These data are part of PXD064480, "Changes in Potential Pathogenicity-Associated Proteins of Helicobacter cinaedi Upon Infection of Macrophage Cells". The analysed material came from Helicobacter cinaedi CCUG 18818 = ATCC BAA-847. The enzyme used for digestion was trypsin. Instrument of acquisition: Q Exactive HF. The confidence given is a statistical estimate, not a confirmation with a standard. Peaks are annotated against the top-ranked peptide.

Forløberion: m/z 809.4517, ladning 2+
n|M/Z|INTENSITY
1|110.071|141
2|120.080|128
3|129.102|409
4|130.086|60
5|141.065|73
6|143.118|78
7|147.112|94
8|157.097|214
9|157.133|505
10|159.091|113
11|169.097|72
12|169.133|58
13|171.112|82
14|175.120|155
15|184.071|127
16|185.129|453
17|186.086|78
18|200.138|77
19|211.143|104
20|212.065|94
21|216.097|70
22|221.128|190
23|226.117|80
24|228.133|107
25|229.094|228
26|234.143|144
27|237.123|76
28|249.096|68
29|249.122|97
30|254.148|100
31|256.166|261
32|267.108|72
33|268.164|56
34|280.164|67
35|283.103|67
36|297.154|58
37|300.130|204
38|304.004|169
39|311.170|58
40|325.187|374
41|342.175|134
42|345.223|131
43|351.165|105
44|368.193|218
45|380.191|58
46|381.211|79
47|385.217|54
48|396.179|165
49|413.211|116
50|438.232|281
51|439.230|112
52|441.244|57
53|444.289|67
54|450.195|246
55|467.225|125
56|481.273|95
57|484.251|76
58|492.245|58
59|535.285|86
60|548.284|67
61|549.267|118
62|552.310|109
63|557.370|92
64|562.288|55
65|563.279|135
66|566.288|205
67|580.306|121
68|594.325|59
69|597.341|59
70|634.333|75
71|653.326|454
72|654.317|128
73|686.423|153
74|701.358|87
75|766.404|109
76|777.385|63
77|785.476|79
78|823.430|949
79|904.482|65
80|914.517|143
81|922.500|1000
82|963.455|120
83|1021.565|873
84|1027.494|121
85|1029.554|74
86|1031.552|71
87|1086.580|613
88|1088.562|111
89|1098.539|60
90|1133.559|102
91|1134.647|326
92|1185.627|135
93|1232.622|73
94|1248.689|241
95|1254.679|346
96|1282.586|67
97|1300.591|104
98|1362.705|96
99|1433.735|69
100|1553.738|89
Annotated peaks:
- imm(F), 120.080
- y1-H2O, 129.102
- y1-NH3, 130.086
- int. GL-CO, 143.118
- y1, 147.112
- int. VG, 157.097
- a2, 157.133
- int. GL, 171.112
- b2, 185.129
- int. AN, 186.086
- int. NI-CO, 200.138
- int. SQ, 216.097
- int. NI, 228.133
- int. NN, 229.094
- y2, 234.143
- b3, 256.166
- int. ANN, 300.130
- int. NNI, 342.175
- y3, 381.211
- int. LANN, 413.211
- y4, 438.232
- int. NNIV, 441.244
- b5-NH3, 467.225
- b5, 484.251
- y5-H2O, 548.284
- y5-NH3, 549.267
- y5, 566.288
- b6-NH3, 580.306
- b6, 597.341
- y6, 653.326
- y7, 766.404
- y8, 823.430
- y9-H2O, 904.482
- y9, 922.500
- y10, 1021.565
- y11, 1134.647
- y12, 1248.689
Peptide: ALANNIVVGLSQGFSK
ID confidence: firm, 99%
Mods: none
Mass error: +0.1 ppm
Bond coverage: 14 of 15
From protein: Large ribosomal subunit protein uL6 (rplF, A0AAI8MLN1)
Protein positions: 70-85
Residues whose order the peaks leave open: A1-L2